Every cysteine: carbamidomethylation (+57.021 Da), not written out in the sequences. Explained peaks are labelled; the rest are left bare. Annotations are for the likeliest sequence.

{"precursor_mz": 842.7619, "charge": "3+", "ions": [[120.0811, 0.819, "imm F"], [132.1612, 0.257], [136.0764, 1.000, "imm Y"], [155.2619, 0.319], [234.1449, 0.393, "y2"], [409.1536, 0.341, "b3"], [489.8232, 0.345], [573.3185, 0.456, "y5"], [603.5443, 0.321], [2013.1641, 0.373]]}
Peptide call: FNM[+15.9949]FPAVNTLYNALINNPEISK [30%] or FNM[+15.9949]FPAVNTLYNALLNNPEISK [30%]

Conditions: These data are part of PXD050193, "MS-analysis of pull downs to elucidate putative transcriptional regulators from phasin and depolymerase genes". The sample was sourced from Cupriavidus necator H16. Sample conditions: strain: Re2058/pCB113 (derived from H16); material: promoter pull-down eluate from crude protein extract; medium: mineral salts medium with canola oil and urea; treatment: promoter DNA pull-down. Protein cleavage by trypsin. The measurements were made on Q Exactive HF. Charge deconvolution was applied to those fragments whose charge was readable.